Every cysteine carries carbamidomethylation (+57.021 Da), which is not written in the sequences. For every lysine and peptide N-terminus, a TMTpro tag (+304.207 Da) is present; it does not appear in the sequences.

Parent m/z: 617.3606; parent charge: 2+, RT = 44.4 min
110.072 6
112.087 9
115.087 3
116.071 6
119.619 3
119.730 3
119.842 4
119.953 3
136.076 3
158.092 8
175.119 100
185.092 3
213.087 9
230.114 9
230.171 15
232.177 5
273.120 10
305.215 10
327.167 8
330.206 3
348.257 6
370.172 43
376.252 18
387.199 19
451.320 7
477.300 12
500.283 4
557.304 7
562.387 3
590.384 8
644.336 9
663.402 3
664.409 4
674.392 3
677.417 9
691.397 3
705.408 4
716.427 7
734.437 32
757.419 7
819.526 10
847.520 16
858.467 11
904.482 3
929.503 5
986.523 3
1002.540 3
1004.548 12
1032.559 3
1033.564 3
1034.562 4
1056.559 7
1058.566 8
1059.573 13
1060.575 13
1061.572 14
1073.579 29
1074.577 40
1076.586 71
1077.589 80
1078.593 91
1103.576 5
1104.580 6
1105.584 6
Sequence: ATLSGLPDR
Confidence: confident, 99%
Modified residues: only the fixed ones | Formula: C47[13C]7H93N13[15N]2O17 | Calculated mass: 1232.7049 Da | Order taken from the database: P7-D8
Peak identities: 112.087 -> immonium R-NH3, 158.092 -> y1-NH3+, 175.119 -> y1+, 273.120 -> y2-NH3+, 305.215 -> whole tag, 348.257 -> a1+, 370.172 -> y3-NH3+, 376.252 -> b1+, 387.199 -> y3+, 477.300 -> b2+, 500.283 -> y4+, 557.304 -> y5+, 562.387 -> a3+, 590.384 -> b3+, 644.336 -> y6+, 677.417 -> b4+, 716.427 -> b5-H2O+, 734.437 -> b5+, 757.419 -> y7+, 819.526 -> a6+, 847.520 -> b6+, 858.467 -> y8+

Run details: The sample comes from Arabidopsis thaliana. Recorded for this sample: material: seedlings; medium: MS solid medium. Proteins were subjected to digestion with trypsin. Peptides were fragmented with HCD and the spectra were recorded on Q Exactive HF.